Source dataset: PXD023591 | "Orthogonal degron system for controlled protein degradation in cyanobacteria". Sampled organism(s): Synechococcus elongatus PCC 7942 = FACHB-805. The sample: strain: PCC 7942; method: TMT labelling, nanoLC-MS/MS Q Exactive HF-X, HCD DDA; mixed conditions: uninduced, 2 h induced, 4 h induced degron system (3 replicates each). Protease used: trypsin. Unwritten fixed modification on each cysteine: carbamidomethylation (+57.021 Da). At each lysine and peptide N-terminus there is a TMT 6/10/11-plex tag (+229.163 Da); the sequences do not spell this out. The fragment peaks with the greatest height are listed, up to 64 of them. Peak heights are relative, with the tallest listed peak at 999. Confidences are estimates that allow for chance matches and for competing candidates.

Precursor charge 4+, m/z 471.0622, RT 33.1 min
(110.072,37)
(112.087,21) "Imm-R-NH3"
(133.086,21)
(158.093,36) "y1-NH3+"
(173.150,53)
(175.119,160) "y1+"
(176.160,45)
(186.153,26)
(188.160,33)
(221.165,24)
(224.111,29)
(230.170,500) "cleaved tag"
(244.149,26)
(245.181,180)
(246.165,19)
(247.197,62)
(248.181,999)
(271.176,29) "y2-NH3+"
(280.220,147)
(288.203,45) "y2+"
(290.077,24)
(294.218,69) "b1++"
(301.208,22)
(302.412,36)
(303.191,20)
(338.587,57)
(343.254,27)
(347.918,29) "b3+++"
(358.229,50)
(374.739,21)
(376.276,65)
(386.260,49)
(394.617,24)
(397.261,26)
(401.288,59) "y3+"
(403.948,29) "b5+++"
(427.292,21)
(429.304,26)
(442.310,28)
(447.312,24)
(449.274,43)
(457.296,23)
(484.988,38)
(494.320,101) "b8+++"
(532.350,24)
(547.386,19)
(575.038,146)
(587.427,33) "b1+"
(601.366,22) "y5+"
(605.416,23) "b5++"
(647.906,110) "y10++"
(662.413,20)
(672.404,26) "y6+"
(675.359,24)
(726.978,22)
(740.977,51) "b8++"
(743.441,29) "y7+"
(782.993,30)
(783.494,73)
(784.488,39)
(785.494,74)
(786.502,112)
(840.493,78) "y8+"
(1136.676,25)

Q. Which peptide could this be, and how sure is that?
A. KPKPAAAELLR
Probability: 99%
Other contenders: none

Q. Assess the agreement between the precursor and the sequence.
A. Calculated m/z: 471.0618; error: +0.9 ppm.

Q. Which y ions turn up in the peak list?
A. y1, y2, y3, y5, y6, y7, y8 and y10.

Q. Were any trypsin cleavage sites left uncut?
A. No missed cleavages.

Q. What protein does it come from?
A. Translation initiation factor IF-2 (infB, Q31LL9), residues 180 to 190 (not unique: other genes encoding it, 1).